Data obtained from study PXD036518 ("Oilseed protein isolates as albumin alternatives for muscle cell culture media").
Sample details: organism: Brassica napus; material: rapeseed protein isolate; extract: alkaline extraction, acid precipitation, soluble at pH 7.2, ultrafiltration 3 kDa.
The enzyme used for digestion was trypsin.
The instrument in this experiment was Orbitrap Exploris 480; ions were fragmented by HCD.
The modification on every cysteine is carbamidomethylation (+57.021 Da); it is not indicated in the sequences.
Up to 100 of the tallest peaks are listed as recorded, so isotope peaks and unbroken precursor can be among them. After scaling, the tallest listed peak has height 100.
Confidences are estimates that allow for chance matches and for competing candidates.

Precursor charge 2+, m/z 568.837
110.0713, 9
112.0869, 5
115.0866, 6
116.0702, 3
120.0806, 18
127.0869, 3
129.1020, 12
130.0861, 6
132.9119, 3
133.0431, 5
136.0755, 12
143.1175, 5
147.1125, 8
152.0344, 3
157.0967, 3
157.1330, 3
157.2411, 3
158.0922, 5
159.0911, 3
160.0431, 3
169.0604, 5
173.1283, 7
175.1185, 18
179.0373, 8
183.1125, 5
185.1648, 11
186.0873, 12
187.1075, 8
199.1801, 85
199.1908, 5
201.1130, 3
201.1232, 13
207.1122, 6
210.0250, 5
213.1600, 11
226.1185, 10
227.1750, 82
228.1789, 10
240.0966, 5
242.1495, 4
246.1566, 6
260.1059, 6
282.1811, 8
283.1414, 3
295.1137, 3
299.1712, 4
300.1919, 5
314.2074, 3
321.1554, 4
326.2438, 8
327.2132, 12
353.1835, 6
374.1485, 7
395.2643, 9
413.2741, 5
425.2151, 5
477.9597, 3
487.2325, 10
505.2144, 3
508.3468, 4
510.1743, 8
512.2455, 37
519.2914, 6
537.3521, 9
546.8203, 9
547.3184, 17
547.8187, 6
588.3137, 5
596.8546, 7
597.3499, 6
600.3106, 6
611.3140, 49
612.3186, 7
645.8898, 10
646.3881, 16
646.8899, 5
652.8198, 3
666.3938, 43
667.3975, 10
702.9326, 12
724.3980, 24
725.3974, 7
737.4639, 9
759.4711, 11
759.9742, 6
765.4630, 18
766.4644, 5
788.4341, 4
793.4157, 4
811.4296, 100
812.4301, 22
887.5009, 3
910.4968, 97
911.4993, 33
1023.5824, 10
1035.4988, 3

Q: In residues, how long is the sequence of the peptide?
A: 10 residues in total.

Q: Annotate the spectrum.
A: 175.1185 (y1 +R), 425.2151 (y3 +SY), 512.2455 (y4 +S), 611.3140 (y5 +V), 724.3980 (y6 +L), 811.4296 (y7 +S), 910.4968 (y8 +V), 1023.5824 (y9 +L), 227.1750 (b2 +LL), 326.2438 (b3 +V), 413.2741 (b4 +S), 158.0922 (y1-17), 321.1554 (y2-17), 793.4157 (y7-18), 395.2643 (b4-18), 508.3468 (b5-18), 199.1801 (a2), 173.1283 (internal-SL-28), 183.1125 (internal-SL-18), 185.1648 (internal-LV-28), 187.1075 (internal-VS), 201.1232 (internal-SL), 213.1600 (internal-LV), 282.1811 (internal-LVS-18), 300.1919 (internal-LVS), 112.0869 (imm R-17), 136.0755 (imm Y), 228.1789 (b2 isotope), 612.3186 (y5 isotope), 725.3974 (y6 isotope), 812.4301 (y7 isotope), 911.4993 (y8 isotope)

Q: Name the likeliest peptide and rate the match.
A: LLVSLVSSYR
Assignment confidence: 0.99

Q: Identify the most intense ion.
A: It is y7 at m/z 811.4296: the last 7 residues (SLVSSYR), charge 1+.